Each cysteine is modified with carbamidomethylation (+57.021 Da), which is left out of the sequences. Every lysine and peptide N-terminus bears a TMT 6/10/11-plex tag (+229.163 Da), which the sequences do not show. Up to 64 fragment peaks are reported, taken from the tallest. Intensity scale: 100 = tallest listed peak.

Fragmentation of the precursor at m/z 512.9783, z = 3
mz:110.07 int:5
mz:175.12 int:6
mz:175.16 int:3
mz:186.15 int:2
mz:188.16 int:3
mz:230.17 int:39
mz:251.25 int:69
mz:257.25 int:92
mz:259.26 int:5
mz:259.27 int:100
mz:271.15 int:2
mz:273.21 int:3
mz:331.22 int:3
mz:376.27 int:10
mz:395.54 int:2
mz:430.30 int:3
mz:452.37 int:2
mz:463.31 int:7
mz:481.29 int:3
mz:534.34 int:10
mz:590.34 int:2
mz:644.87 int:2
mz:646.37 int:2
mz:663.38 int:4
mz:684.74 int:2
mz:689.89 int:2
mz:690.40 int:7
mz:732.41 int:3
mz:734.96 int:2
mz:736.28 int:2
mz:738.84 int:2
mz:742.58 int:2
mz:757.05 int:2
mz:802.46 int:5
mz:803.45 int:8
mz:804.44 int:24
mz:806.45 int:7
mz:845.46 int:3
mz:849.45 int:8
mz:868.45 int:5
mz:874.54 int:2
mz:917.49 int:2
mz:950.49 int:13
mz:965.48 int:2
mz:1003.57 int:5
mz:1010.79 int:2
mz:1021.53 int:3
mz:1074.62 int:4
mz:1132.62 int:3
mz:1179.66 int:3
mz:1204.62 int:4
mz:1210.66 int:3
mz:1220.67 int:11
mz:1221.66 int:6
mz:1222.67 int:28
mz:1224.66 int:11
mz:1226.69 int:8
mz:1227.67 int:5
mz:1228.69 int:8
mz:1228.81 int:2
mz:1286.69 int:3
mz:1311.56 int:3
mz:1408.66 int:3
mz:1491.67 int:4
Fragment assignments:
  376.27 y1
  463.31 y2
  534.34 y3
  663.38 y4
  849.45 y6
  950.49 y7
  874.54 b4
  1003.57 b5
  1074.62 b6
  230.17 whole tag
Candidate: KTGEEASK (prob. 90%)
Monoisotopic mass: 1535.9128 Da
Error: +0.2 ppm
Neutral mass: 1535.913 Da

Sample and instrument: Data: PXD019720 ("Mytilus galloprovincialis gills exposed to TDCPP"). Species sampled: Mytilus galloprovincialis. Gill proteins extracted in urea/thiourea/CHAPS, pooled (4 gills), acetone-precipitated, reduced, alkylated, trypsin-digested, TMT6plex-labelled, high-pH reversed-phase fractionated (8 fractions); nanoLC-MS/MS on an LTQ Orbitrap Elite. Sample conditions: run type: fraction series; material: gills; mixed conditions: control, solvent control (acetone) and TDCPP 10 µg/L at 7 and 28 days; extract: high pH reversed-phase peptide fraction; fraction: fraction 4. Protein cleavage by trypsin. The measurements were made on LTQ Orbitrap Elite.